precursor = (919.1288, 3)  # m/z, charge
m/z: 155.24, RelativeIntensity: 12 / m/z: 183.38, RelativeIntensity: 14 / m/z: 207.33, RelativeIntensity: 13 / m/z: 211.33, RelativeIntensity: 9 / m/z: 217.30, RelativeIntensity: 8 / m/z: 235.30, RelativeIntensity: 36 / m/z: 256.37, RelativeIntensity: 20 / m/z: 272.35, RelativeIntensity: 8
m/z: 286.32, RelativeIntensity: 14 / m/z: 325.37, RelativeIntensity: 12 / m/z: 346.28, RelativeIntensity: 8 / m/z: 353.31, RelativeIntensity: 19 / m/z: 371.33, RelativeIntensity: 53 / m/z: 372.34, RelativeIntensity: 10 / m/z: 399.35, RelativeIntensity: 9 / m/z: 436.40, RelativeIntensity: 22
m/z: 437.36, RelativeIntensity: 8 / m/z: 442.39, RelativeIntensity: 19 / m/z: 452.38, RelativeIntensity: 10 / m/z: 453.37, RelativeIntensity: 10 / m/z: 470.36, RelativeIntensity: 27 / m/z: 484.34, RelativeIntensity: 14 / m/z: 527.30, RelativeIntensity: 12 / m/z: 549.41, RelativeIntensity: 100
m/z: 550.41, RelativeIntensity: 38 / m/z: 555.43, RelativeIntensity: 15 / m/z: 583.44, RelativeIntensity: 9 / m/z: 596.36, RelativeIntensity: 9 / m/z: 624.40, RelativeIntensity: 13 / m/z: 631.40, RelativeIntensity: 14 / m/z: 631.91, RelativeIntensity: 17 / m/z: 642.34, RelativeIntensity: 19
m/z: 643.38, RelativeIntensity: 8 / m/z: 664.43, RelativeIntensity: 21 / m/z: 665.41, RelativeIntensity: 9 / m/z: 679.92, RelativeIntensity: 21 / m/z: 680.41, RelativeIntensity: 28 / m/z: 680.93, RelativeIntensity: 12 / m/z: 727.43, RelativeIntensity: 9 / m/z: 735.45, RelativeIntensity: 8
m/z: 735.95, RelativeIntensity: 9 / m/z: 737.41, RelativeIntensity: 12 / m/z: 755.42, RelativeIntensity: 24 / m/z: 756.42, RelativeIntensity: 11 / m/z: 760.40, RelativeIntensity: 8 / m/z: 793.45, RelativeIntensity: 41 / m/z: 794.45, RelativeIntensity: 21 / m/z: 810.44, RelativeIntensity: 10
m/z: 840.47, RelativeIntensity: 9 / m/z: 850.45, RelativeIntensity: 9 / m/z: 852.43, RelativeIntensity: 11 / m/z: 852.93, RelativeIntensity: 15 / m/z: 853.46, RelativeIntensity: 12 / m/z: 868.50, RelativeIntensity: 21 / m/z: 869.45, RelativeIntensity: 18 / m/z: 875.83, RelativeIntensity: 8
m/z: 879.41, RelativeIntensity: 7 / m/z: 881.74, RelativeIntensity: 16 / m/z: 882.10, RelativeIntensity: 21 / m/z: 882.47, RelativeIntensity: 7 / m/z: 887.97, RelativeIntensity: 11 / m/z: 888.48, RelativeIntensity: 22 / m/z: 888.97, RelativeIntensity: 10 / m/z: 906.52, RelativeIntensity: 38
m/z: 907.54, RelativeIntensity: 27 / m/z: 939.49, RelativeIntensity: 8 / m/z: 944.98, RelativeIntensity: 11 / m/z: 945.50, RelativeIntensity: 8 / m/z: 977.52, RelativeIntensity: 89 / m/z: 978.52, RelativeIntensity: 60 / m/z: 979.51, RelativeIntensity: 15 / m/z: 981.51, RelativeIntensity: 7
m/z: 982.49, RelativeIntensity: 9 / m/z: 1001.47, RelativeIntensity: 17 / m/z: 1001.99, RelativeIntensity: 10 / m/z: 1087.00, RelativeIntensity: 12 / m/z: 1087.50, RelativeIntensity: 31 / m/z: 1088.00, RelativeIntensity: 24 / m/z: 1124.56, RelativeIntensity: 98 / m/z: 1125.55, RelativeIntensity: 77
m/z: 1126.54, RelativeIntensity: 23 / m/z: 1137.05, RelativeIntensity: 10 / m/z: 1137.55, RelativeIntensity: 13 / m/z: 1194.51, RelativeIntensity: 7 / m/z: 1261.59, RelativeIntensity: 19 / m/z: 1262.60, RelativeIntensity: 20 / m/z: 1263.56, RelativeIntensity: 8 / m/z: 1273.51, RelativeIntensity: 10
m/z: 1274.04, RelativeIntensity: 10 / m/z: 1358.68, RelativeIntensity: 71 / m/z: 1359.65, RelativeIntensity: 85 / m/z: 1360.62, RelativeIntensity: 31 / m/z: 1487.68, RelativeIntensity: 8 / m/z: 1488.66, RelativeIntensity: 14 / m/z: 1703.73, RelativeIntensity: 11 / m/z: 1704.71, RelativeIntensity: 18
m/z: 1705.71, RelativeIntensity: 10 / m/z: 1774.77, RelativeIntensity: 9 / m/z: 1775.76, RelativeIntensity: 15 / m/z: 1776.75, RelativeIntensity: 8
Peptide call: LPGTDVGDLLASEEPHFAIEDIGFGR
Confidence in the match: very likely
Chemical formula: C123H187N31O41
Theoretical neutral mass: 2754.3501 Da
Precursor mass error: +5.3 ppm
Share of listed intensity explained: 52%
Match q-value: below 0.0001
Protein: Peptidase-like (Tery_1892, Q114C6)
Protein positions: 242-267
Measured neutral mass: 2754.365 Da
Order taken from the database: L1-P2, G3-T4, G7-D8, S12-E13, G23-F24, G25-R26
Labelled peaks: y(5) (549.41), y(10) (1124.56), y(9) (977.52), y(10) isotope (1125.55), y(12) (1358.68), y(9) isotope (978.52), y(7) (793.45), y(5) isotope (550.41), y(8) (906.52), y(20)(2+) (1087.50), y(8) isotope (907.54), b(8) (755.42), y(4) (436.40), y(12)(2+) (679.92), y(7) isotope (794.45), y(6) (664.43), b(9) (868.50), b(24)(2+) (1262.60), y(11) (1261.59), b(5) (484.34), y(11)(2+) (631.40), b(8)-H2O (737.41), y(15) (1703.73), y(16)(2+) (887.97), b(8) isotope (756.42), y(15)(2+) (852.43), y(24)(2+) (1273.51), y(16) (1774.77), a(9) (840.47), y(6) isotope (665.41), b(2) (211.33), b(9)-H2O (850.45), a(8) (727.43), b(6) (583.44), y(13) (1487.68), y(13)-H2O(2+) (735.45), y(4) isotope (437.36), b(10) (981.51), y(22)(2+) (1194.51)

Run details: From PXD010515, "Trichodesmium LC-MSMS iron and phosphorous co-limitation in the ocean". Species: Trichodesmium erythraeum IMS101. Sample details: strain: IMS101. The sample was digested using trypsin. Instrument of acquisition: Orbitrap Fusion. Fragments were measured at unit resolution, so match them within 0.5 m/z.